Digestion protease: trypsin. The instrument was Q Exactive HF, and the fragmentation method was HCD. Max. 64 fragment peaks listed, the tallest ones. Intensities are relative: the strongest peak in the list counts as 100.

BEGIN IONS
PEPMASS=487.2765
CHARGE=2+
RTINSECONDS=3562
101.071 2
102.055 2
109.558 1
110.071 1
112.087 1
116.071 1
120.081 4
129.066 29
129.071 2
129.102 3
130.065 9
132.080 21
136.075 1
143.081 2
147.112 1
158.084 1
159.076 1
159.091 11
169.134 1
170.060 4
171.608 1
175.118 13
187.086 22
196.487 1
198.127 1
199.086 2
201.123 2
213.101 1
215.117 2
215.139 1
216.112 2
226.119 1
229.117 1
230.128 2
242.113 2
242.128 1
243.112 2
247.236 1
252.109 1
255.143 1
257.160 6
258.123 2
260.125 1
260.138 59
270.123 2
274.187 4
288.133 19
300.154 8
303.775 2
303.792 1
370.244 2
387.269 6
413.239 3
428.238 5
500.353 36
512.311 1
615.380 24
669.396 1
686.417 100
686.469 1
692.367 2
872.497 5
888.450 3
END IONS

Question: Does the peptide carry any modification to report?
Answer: The answer is no.

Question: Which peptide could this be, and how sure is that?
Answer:
* TWADLLVR, secure, 99%

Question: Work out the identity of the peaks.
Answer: [(112.09, "R-NH3 immonium"), (159.09, "W immonium"), (175.12, "y_1"), (201.12, "internal-DL-CO"), (229.12, "internal-DL"), (230.13, "internal-WA-CO"), (257.16, "y_2-NH3"), (258.12, "internal-WA"), (260.14, "a_2"), (270.12, "b_2-H2O"), (274.19, "y_2"), (288.13, "b_2"), (300.15, "internal-ADL"), (370.24, "y_3-NH3"), (387.27, "y_3"), (413.24, "internal-ADLL"), (428.24, "y_7-NH3(2+)"), (500.35, "y_4"), (615.38, "y_5"), (669.40, "y_6-NH3"), (686.42, "y_6"), (872.50, "y_7")]

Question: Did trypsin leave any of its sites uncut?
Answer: No, none.

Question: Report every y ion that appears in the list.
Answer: y1, y2, y3, y4, y5, y6 and y7.

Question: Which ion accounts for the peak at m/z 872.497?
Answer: m/z 872.497: y_7, the last 7 residues (WADLLVR), charge 1+.